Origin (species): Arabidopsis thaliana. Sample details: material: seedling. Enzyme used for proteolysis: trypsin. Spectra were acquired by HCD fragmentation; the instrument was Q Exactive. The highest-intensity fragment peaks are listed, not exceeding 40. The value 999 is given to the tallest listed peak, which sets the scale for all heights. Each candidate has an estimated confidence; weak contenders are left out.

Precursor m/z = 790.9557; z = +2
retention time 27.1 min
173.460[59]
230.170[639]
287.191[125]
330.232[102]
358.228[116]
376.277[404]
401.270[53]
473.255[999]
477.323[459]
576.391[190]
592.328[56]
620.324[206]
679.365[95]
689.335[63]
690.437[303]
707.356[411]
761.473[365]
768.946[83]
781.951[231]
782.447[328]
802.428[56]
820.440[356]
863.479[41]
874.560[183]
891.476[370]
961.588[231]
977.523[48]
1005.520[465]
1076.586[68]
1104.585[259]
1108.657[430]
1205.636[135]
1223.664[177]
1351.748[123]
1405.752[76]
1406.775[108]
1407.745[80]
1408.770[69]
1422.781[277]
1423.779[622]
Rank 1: [TMT6plex]-GADFSLANVTK[TMT6plex]
P(correct): 99%
Alternatives: nothing close
PTMs: a TMT 6/10/11-plex tag on the N-terminus and a TMT 6/10/11-plex tag on K11; Theoretical neutral mass: 1579.8976 Da; Mass error: -0.4 ppm; Cleavages seen: 10 of 10; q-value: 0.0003; Residues the ladder does not order: none
Annotated peaks:
whole tag	230.170
b1	287.191
a2	330.232
b2	358.228
y1	376.277
b3	473.255
y2	477.323
y3	576.391
a4	592.328
b4	620.324
a5	679.365
y4	690.437
b5	707.356
y5	761.473
precursor-H2O++	781.951
precursor-NH3++	782.447
b6-H2O	802.428
b6	820.440
a7	863.479
y6	874.560
b7	891.476
y7	961.588
a8	977.523
b8	1005.520
a9	1076.586
b9	1104.585
y8	1108.657
b10	1205.636